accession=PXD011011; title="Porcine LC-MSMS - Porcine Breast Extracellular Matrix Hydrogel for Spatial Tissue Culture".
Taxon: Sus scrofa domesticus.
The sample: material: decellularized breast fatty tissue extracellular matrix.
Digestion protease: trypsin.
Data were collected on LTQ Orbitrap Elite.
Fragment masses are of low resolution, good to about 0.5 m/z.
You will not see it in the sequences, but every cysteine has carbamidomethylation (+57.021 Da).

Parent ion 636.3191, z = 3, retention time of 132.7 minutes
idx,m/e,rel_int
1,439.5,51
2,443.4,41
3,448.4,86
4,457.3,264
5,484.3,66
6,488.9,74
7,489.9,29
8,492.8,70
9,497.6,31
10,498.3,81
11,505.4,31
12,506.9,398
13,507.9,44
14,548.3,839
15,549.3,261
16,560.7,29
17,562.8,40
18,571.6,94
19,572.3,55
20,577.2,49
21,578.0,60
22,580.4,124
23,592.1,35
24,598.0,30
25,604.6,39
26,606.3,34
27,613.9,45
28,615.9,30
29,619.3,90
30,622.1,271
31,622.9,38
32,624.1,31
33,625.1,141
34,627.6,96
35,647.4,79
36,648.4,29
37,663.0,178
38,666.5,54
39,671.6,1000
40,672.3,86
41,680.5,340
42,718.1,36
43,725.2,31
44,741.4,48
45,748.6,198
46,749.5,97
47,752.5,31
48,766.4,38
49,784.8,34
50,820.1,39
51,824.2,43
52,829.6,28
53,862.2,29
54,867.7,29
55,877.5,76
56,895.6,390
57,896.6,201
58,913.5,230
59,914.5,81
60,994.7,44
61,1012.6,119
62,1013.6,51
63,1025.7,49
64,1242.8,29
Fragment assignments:
y7(2+) or b8-18(2+): 448.4
b8(2+): 457.3
b9(2+): 506.9
y4: 548.3
y4+i: 549.3
y9(2+) or b10-18(2+): 571.6
b10(2+): 580.4
b11-18(2+): 622.1
y5: 647.4
y5+i: 648.4
b12-18(2+): 671.6
b12(2+): 680.5
y6: 748.6
y6+i: 749.5
b7: 766.4
y7: 895.6
y7+i: 896.6
b8: 913.5
b8+i: 914.5
b9: 1012.6
b9+i: 1013.6
Leading candidate: HIATNDNFVFTVPEFR
Est. probability: 90%
Other candidates: none
Elemental formula: C88H127N23O25
Calculated monoisotopic mass: 1905.9373 Da
Explained intensity: 70%
Observed mass: 1905.935 Da
Specificity: one end was not made by the enzyme
Order taken from the database: H1-N7, P13-R16